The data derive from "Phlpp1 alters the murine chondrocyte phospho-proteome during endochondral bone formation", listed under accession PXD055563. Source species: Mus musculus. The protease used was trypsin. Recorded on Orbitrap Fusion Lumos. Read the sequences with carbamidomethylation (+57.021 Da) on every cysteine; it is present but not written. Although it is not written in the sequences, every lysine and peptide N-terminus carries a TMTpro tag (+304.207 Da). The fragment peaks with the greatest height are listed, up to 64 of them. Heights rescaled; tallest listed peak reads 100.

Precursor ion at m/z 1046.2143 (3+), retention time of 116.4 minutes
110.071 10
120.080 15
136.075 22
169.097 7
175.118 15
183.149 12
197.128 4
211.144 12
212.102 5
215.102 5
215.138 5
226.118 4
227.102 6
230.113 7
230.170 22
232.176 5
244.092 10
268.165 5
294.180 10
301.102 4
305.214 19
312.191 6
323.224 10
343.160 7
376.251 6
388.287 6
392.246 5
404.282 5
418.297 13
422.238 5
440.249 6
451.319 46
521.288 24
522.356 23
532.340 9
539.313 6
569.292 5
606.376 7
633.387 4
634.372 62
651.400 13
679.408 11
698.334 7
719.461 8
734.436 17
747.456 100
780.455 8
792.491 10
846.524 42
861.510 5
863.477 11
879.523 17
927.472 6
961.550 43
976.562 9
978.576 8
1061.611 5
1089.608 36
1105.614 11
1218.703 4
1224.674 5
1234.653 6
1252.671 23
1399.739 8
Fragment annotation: {"y1+": 451.319, "y2+": 522.356, "y3+": 651.400, "y5+": 927.472, "b1+": 392.246, "b2+": 521.288, "b3+": 634.372, "b4+": 747.456, "b5+": 846.524, "b6+": 961.550, "b7+": 1089.608, "b8+": 1252.671, "b9+": 1399.739, "y3-H2O+": 633.387, "y4-CH4SO+": 734.436, "y5-CH4SO+": 863.477, "y6-CH4SO+": 976.562, "b8-H2O+": 1234.653, "a3+": 606.376, "a4+": 719.461, "a7+": 1061.611, "a8+": 1224.674, "int PL-CO": 183.149, "int LT-H2O": 197.128, "int PL": 211.144, "int TQ-H2O": 212.102, "int VD": 215.102, "int LT": 215.138, "int TQ": 230.113, "int DQ": 244.092, "int PLT-H2O": 294.180, "int PLT": 312.191, "int VDQ": 343.160, "int PLTQ": 440.249, "int PLTQE": 569.292, "int PLTQEE": 698.334, "immonium F": 120.080, "immonium Y": 136.075, "intact tag": 305.214}
Match: SELLVDQYFPLTQEELEM(ox)EAK
P(correct): 99%
Chemical formula: C128[13C]14H224N26[15N]4O46S
Calculated mass: 3135.6183 Da
Intensity explained: 76%
Cleavages seen: 13 of 20
From protein: Perilipin-2 (Plin2, P43883)
Protein positions: 181-201
Neutral mass: 3135.621 Da
Order not shown by the fragments: P10-L16, E17-M18
Likely co-fragmented peptide: LNFLSPELPAVAEFSTNETMGHSADR [z=3] - y1+ 175.118, b2+ 532.340, b3+ 679.408, b4+ 792.491, b5+ 879.523, b7+ 1105.614, b8+ 1218.703